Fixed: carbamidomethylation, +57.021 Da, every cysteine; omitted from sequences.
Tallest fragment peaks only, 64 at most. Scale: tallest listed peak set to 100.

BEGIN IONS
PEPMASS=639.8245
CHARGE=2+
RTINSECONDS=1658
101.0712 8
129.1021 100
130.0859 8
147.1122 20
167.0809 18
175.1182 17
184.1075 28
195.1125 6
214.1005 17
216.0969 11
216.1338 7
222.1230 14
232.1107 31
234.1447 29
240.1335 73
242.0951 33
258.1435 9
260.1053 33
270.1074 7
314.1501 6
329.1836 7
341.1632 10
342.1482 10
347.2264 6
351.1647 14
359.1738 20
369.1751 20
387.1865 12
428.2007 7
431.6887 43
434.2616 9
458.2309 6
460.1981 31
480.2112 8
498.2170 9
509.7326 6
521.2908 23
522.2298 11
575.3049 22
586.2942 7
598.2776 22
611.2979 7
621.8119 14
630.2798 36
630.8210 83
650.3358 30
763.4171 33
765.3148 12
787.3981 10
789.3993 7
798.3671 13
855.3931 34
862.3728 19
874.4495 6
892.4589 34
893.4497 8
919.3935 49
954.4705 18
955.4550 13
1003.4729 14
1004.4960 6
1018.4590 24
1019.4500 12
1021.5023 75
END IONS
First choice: EKEELESSLSK
P(correct): 99%
Formula: C53H91N13O23 | Monoisotopic mass: 1277.6351 Da | Matched intensity: 46% | Cleavages seen: 10 of 10 | Residues the ladder does not order: none
Fragment ions: 147.1122 is y1 | 234.1447 is y2 | 347.2264 is y3 | 434.2616 is y4 | 521.2908 is y5 | 650.3358 is y6 | 763.4171 is y7 | 892.4589 is y8 | 1021.5023 is y9 | 575.3049 is y10++ | 258.1435 is b2 | 387.1865 is b3 | 129.1021 is y1-H2O | 130.0859 is y1-NH3 | 216.1338 is y2-H2O | 874.4495 is y8-H2O | 240.1335 is b2-H2O | 369.1751 is b3-H2O | 498.2170 is b4-H2O | 611.2979 is b5-H2O | 630.8210 is p-H2O++
Further peaks fit a co-eluting peptide: QMVGPDQEM(ox)AR (2+), giving 175.1182 is y1 | 260.1053 is b2 | 359.1738 is b3 | 522.2298 is y4 | 765.3148 is y6 | 862.3728 is y7 | 919.3935 is y8 | 1018.4590 is y9

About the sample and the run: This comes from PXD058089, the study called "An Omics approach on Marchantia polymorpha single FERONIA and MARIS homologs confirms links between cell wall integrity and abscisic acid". The sample originates from Marchantia polymorpha. Sample details: run type: fraction series; material: thallus with rhizoids; pooled conditions: Tak-1, Tak-2, Mpfer-1, Mpmri-1; extract: strong cation exchange fractionation; fraction: SCX fraction 5. The digest was prepared with trypsin. Tandem mass spectra were obtained on Q Exactive Plus by means of HCD fragmentation.